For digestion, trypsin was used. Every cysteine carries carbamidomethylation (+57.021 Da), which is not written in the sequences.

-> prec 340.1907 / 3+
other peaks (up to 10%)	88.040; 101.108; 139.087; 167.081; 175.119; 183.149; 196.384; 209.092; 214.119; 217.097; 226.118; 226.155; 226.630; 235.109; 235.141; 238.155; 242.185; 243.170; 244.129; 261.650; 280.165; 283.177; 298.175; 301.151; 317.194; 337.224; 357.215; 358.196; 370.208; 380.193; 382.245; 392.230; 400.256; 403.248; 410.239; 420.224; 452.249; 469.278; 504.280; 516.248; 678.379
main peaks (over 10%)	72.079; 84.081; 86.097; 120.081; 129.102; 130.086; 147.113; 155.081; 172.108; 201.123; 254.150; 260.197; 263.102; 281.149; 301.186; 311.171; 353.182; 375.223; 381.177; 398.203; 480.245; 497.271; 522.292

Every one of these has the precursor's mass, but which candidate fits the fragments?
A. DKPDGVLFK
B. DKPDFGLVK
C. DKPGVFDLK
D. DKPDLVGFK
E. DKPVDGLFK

Choice C, DKPGVFDLK. In terms of matched b and y ions, the counts are 3 for A, 3 for B, 9 for C, 3 for D and 3 for E.

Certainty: 0.99
Marked peaks:
* 120.08 = imm(F)
* 72.08 = imm(V)
* 260.20 = y2
* 522.29 = y4
* 129.10 = y1-H2O
* 147.11 = y1
* 375.22 = y3
* 84.08 = imm(K-NH3)
* 398.20 = b4
* 130.09 = y1-NH3
* 86.10 = imm(L/I)
* 263.10 = internal FD
* 381.18 = b4-NH3
* 254.15 = internal PGV
* 480.25 = b5-NH3
* 497.27 = b5
* 155.08 = internal PG
* 242.19 = y2-H2O
* 226.12 = b2-H2O
* 226.16 = internal KP
* 235.11 = internal FD-CO
* 370.21 = a4
* 261.65 = y4^2+
* 382.25 = internal KPGV
* 244.13 = b2
* 88.04 = a1
* 469.28 = a5
* 504.28 = y4-H2O
* 283.18 = internal KPG
* 358.20 = y3-NH3
* 516.25 = internal PGVFD
* 101.11 = imm(K)
* 243.17 = y2-NH3
* 678.38 = y6
* 357.22 = y3-H2O